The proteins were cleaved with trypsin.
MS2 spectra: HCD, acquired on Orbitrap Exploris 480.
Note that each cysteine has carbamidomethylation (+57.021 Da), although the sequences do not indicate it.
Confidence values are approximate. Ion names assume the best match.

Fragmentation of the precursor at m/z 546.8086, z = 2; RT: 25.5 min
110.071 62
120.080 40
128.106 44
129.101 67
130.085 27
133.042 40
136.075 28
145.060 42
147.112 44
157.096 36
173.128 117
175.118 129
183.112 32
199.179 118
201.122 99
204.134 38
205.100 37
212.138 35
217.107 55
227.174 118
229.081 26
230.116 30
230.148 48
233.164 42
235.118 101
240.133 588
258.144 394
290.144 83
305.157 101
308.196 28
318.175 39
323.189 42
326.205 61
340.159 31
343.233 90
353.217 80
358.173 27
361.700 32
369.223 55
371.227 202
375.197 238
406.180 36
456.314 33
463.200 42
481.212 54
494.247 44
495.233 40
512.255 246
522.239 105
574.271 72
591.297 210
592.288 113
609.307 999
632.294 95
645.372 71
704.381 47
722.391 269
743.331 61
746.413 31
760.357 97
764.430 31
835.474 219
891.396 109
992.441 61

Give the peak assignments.
y1 +K (147.112); y2 +G (204.134); y3 +N (318.175); y4 +G (375.197); y5 +H (512.255); y6 +P (609.307); y6^2 (305.157); y7 +L (722.391); y7^2 (361.700); y8 +L (835.474); b2 +GS (145.060); b3 +I (258.144); b4 +L (371.227); y1-H2O (129.101); y1-NH3 (130.085); y4-NH3 (358.173); y5-NH3 (495.233); b3-H2O (240.133); b4-H2O (353.217); a3 (230.148); a4 (343.233); internal SI-CO (173.128); internal SI-H2O (183.112); internal IL-CO (199.179); internal SI (201.122); internal IL (227.174); internal PH (235.118); internal PHGN (406.180); internal PHGNG (463.200); imm. H (110.071)

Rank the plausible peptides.
GSILLPHGNGK
Estimated probability: 99%

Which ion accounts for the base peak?
m/z 609.307 = y6; the last 6 residues (PHGNGK), charge 1+.

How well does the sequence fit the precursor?
The deviation from the calculated m/z of 546.8116 is -5.6 ppm.

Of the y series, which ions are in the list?
y1, y2, y3, y4, y5, y6, y7 and y8.